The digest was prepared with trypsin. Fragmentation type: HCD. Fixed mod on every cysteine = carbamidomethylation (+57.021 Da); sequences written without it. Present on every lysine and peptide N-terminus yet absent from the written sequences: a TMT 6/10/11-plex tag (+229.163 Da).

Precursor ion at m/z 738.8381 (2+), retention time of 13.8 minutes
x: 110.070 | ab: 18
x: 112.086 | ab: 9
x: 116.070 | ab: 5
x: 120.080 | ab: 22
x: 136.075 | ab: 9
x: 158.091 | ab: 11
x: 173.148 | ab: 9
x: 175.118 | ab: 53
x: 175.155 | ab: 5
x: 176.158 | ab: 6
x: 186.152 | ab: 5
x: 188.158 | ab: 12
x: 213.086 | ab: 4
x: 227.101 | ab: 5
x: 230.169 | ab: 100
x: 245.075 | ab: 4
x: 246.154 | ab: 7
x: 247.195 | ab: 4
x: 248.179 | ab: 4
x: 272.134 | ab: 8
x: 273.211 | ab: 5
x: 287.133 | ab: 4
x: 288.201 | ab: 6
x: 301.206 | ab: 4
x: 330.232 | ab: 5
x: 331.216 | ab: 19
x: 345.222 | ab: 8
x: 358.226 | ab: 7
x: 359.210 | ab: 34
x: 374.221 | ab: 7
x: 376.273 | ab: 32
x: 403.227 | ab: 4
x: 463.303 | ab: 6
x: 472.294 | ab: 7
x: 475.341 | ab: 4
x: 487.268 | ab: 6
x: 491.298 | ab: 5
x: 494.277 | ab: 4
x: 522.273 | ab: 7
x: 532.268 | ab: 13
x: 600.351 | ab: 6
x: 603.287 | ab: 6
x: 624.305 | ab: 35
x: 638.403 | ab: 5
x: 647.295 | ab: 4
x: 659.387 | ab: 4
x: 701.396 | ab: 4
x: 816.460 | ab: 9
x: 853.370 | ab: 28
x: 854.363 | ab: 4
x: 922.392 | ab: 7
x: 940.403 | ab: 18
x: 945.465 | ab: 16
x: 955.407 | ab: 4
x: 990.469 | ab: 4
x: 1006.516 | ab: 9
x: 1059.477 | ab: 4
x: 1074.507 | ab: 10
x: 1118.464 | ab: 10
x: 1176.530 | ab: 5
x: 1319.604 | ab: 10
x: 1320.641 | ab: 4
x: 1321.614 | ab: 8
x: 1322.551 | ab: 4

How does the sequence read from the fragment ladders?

The precursor's neutral mass is 1475.662 Da, given m/z 738.8381 and charge 2+.

Reading from the C-terminal end, the y series starts at water plus a proton (19.018):
y1 175.118: +156.100 = R
y ion 624.305: +449.187 = a gap (residues unknown)
y ion 854.363: +230.058 = maybe D + D
y ion 955.407: +101.044 = T
y ion 1118.464: +163.057 = Y
Beyond the last y ion, up to the whole peptide (MH+): 358.20 = E with the terminal +229.16

Stepping through the b ions from the N-terminus, beginning from a proton (1.007):
b1 359.210: +358.203 = E with the terminal +229.16
b2 522.273: +163.063 = Y
b ion 853.370: +331.097 = a gap (residues unknown)
b ion 940.403: +87.033 = S

From b 940.403, y 175.118 and the neutral mass: 362.16 = a gap (residues unknown)

The steps fix EYT(230.058 Da)S(362.16 Da)R, where a mass stands for residues that they leave open.

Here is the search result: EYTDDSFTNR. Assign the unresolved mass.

DD accounts for the 230.058 gap (calc. 230.054).
FTN accounts for the 362.16 gap (calc. 362.159).
Calculated mass 1475.673 Da; observed 1475.662 Da.

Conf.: 99%
Fragment matches: 112.09 -> imm R-17, 120.08 -> imm F, 136.08 -> imm Y, 158.09 -> y_1-17, 175.12 -> y_1, 230.17 -> whole tag, 272.13 -> y_2-17, 331.22 -> a_1, 359.21 -> b_1, 494.28 -> a_2, 522.27 -> b_2, 624.31 -> y_5, 853.37 -> b_5, 854.36 -> y_7, 922.39 -> b_6-18, 940.40 -> b_6, 955.41 -> y_8, 1118.46 -> y_9